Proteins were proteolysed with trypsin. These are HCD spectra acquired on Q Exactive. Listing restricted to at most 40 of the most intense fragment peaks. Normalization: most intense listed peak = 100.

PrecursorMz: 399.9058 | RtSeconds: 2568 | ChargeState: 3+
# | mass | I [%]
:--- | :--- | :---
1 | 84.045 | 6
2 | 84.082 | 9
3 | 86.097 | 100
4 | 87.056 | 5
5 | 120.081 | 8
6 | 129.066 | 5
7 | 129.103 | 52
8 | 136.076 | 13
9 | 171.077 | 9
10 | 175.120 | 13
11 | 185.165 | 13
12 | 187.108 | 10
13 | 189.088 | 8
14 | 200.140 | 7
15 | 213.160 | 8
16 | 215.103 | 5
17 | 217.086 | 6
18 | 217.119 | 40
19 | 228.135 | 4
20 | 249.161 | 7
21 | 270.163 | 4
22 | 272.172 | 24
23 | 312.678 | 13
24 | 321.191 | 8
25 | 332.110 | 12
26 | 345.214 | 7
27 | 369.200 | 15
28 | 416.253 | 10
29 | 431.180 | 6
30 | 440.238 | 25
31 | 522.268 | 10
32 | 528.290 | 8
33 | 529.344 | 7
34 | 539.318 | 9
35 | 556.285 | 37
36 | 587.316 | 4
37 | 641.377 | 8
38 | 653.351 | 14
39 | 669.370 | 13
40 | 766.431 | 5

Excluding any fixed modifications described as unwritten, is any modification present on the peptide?
None to report.

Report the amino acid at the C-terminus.
T (threonine).

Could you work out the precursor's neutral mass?
M = (m/z − 1.00728) × 3 = 1196.696 Da.

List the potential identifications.
LRDNGLLAKPT
Confidence: firm, 99%

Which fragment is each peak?
L/I immonium 86.097, y2 217.119, b5 556.285, b6 669.370, y4 416.253, K-NH3 immonium 84.082, a5 528.290, a6 641.377, y3 345.214, N immonium 87.056